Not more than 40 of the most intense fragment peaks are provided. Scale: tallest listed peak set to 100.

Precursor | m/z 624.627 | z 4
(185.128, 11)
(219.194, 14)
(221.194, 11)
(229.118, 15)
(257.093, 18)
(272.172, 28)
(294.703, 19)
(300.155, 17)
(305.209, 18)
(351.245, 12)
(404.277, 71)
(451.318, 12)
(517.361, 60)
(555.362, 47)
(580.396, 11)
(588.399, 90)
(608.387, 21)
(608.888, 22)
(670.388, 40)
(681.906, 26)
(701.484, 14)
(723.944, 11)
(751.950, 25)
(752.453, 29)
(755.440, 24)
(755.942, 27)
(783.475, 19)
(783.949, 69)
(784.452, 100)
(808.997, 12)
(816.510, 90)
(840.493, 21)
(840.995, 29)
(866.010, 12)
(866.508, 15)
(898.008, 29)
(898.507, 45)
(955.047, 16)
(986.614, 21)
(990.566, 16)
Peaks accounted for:
m/z 272.172: y2 +PR
m/z 555.362: y5 +GLI
m/z 670.388: y6 +D
m/z 783.475: y7 +L
m/z 608.387: y8^2+ +K[iTRAQ8plex]
m/z 681.906: y9^2+ +M[Oxidation]
m/z 755.440: y10^2+ +F
m/z 783.949: y11^2+ +G
m/z 840.493: y12^2+ +L
m/z 898.008: y13^2+ +D
m/z 404.277: b1 +[iTRAQ8plex]-V
m/z 517.361: b2 +I
m/z 588.399: b3 +A
m/z 701.484: b4 +L
m/z 816.510: b5 +D
m/z 986.614: b7 +LG
m/z 751.950: y11-64^2+
m/z 866.010: y13-64^2+
m/z 990.566: b13-18^2+
m/z 185.128: int(IA)
m/z 229.118: int(LD)
m/z 300.155: int(ALD)
m/z 305.209: whole tag
m/z 608.888: y8^2+ iso1
m/z 752.453: y11-64^2+ iso1
m/z 755.942: y10^2+ iso1
m/z 784.452: y11^2+ iso1
m/z 840.995: y12^2+ iso1
m/z 866.508: y13-64^2+ iso1
m/z 898.507: y13^2+ iso1
Match: [iTRAQ8plex]-VIALDLGFM[Oxidation]K[iTRAQ8plex]LDGLIPR 99%
Modified residues: an iTRAQ 8-plex tag on the N-terminus, oxidation on M9 and an iTRAQ 8-plex tag on K10
Molecular formula: C101[13C]14H195N27[15N]2O29S
Theoretical neutral mass: 2494.4807 Da
Backbone bonds with an ion: 13 of 16
From protein: Leucine-rich repeat-containing N-terminal plant-type domain-containing protein (PTTT1_LOCUS48583, A0A8J9T5U5)
Protein positions: 161-177
Measured neutral mass: 2494.479 Da
Order not fixed by the main ion series: G13-I15, P16-R17

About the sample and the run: The material is from Phaeodactylum tricornutum. Recorded for this sample: material: cells. Enzyme: trypsin. Instrument: LTQ Orbitrap Velos.